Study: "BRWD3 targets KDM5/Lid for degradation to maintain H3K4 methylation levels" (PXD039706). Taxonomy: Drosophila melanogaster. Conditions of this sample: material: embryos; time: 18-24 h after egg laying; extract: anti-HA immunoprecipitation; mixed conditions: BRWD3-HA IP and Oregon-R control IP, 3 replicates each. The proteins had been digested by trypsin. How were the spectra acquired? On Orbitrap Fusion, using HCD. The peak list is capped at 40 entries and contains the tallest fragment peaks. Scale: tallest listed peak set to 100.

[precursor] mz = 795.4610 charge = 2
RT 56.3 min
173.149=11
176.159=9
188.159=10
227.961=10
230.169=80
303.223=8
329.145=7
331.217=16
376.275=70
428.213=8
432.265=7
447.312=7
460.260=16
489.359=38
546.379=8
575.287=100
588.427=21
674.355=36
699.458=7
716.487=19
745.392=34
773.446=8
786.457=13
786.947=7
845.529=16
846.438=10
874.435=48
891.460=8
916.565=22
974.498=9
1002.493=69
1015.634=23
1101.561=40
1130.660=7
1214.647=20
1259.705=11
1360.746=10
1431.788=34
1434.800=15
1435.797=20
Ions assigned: 230.169 is cleaved tag; 303.223 is a1; 329.145 is int(AEQ); 331.217 is b1; 376.275 is y1; 428.213 is int(VAEQ); 432.265 is a2; 460.260 is b2; 489.359 is y2; 575.287 is b3; 588.427 is y3; 674.355 is b4; 699.458 is y4-NH3; 716.487 is y4; 745.392 is b5; 786.457 is parent-H2O++; 786.947 is parent-NH3++; 845.529 is y5; 846.438 is a6; 874.435 is b6; 916.565 is y6; 974.498 is a7; 1002.493 is b7; 1015.634 is y7; 1101.561 is b8; 1130.660 is y8; 1214.647 is b9; 1259.705 is y9
Sequence: (+229.16)-TEDVAEQVIK(+229.16) (confidence 99%)
Calculated monoisotopic mass: 1588.9078 Da | Error: -0.2 ppm | Species: Drosophila melanogaster | Residues the ladder does not order: none